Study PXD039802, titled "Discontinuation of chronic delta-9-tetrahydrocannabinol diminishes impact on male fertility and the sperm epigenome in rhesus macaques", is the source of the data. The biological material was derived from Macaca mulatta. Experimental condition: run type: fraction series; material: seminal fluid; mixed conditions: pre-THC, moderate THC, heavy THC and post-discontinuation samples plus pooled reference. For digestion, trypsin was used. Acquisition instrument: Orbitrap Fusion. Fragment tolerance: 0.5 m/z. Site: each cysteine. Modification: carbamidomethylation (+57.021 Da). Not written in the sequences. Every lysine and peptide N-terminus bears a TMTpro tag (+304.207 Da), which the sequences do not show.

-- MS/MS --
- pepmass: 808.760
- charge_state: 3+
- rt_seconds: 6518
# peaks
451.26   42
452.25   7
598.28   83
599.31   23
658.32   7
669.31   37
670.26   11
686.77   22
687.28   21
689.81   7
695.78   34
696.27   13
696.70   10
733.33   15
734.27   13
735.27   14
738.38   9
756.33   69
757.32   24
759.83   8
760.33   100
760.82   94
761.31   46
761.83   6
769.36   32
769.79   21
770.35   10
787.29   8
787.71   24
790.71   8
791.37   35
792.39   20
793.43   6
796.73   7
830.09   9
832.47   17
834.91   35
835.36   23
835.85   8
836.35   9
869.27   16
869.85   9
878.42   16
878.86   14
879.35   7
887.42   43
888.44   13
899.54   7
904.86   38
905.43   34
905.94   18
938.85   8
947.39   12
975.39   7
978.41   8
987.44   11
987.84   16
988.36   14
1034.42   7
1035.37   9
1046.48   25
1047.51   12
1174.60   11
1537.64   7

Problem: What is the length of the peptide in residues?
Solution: It has 16 residues.

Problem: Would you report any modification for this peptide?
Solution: Yes. Present: oxidation on M15.

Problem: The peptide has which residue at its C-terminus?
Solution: Lysine, i.e. K.

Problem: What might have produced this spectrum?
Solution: TDLVVDVQDTFMSAM[Oxidation]K
Confidence: 0.99
Other possibilities: none

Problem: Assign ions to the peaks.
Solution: y1+ = 451.26 | y2+ = 598.28 | y3+ = 669.31 | y4+ = 756.33 | y5+ = 887.42 | y6+ = 1034.42 | y9++ = 689.81 | y11++ = 796.73 | b4+ = 733.33 | b5+ = 832.47 | b6+ = 947.39 | b7+ = 1046.48 | b8+ = 1174.60 | b10++ = 695.78 | b11+ = 1537.64 | b11++ = 769.36 | b12++ = 834.91 | b13++ = 878.42 | b15++ = 987.84 | y4-H2O+ = 738.38 | b10-H2O++ = 686.77 | b11-H2O++ = 760.33 | b14-H2O++ = 904.86 | b15-H2O++ = 978.41 | y1+ M+1 = 452.25 | y2+ M+1 = 599.31 | y3+ M+1 = 670.26 | y4+ M+1 = 757.32 | y5+ M+1 = 888.44 | b7+ M+1 = 1047.51